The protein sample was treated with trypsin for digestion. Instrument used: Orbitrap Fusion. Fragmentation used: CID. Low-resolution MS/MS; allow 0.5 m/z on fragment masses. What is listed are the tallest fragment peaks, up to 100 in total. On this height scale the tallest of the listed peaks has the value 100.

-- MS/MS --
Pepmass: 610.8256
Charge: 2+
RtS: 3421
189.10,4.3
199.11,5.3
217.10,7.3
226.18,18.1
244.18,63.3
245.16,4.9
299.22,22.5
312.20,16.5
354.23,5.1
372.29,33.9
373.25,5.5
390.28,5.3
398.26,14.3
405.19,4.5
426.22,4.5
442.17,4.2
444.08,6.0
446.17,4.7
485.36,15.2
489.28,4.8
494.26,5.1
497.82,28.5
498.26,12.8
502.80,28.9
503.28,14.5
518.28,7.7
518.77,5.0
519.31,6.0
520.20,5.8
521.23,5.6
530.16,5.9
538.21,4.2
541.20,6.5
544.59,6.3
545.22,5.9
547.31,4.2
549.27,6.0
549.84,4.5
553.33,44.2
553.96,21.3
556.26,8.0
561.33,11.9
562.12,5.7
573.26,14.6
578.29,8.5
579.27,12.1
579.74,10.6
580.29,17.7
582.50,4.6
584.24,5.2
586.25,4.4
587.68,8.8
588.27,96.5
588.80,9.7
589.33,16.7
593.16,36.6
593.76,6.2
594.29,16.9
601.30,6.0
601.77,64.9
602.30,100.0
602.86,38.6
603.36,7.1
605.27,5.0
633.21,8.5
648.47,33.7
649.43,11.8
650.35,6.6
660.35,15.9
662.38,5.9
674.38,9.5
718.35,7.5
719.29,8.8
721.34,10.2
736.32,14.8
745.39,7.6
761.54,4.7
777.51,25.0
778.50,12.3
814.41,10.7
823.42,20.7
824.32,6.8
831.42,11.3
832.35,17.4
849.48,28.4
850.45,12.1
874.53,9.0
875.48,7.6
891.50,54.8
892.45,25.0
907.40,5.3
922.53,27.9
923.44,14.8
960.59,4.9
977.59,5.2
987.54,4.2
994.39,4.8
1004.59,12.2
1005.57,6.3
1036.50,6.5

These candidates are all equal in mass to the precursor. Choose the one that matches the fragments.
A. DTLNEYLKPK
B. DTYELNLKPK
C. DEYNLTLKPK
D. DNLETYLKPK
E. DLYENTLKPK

Best fit: A
Match counts for b and y ions: 18 for A, 12 for B, 11 for C, 11 for D and 11 for E.

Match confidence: 99%
Ions assigned: precursor-H2O++ (602.30); y2+ (244.18); y7+ (891.50); y9++ (553.33); y3+ (372.29); y5+ (648.47); y8++ (502.80); b7+ (849.48); y7+ M+1 (892.45); y6+ (777.51); y2-H2O+ (226.18); b7-NH3+ (832.35); b3-H2O+ (312.20); y4+ (485.36); b6+ (736.32); b5+ (573.26); y6+ M+1 (778.50); y8+ (1004.59); b7+ M+1 (850.45); y5+ M+1 (649.43); b7-H2O+ (831.42); y7-NH3+ (874.53); b6-NH3+ (719.29); b5-NH3+ (556.26); b6-H2O+ (718.35); b2+ (217.10); y8+ M+1 (1005.57); y3+ M+1 (373.25); b2-H2O+ (199.11); b8+ (977.59); b8-NH3+ (960.59); b4-H2O+ (426.22); a2+ (189.10); y8-NH3+ (987.54)